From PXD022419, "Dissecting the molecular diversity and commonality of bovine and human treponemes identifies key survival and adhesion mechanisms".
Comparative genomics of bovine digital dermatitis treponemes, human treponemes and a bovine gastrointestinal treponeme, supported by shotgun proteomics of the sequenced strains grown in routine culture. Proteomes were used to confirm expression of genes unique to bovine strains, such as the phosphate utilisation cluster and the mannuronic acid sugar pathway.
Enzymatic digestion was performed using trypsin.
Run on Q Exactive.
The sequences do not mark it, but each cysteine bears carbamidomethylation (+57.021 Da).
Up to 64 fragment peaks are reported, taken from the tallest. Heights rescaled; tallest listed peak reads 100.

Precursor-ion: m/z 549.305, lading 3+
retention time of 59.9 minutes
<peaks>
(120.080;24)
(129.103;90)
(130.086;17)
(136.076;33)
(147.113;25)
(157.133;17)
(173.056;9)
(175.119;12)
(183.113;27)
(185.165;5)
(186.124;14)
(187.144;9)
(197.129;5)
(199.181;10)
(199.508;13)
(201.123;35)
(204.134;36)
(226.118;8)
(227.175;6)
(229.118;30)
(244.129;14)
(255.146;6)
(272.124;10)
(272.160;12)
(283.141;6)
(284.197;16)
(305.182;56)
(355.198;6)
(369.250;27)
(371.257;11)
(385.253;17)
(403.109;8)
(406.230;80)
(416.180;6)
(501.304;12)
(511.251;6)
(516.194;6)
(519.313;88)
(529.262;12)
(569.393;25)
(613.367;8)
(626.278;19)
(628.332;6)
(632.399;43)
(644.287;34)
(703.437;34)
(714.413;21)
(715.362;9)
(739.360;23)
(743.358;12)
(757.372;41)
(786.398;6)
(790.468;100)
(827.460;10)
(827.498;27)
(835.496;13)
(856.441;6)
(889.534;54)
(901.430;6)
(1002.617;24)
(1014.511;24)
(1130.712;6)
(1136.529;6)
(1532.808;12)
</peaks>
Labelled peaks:
y_1 +K 147.113
y_2 +G 204.134
y_3 +T 305.182
y_4 +T 406.230
y_5 +L 519.313
y_6 +I 632.399
y_7 +A 703.437
y_8 +S 790.468
y_9 +V 889.534
y_10 +L 1002.617
y_11 +K 1130.712
y_15 1532.808
b_2 +LD 229.118
b_5 +DGD 516.194
b_6 +K 644.287
b_7 +L 757.372
b_8 +V 856.441
b_10 +SA 1014.511
y_1-H2O 129.103
y_1-NH3 130.086
y_2-H2O 186.124
y_5-H2O 501.304
b_6-H2O 626.278
b_7-H2O 739.360
a_2 201.123
internal DG 173.056
internal IL-CO 199.181
internal IL 227.175
internal DK 244.129
internal SAI 272.160
internal DDGD 403.109
internal DGDK 416.180
Possible identities: {"LDDGDKLVSAILTTGK": 0.99}
Modifications: none
Calculated mass: 1644.8934 Da
Share of listed intensity explained: 70%
Bond coverage: 13 of 15
Protein: DNA gyrase subunit A (gyrA, A0A0B7GWI4)
Protein positions: 647-662
Observed mass: 1644.893 Da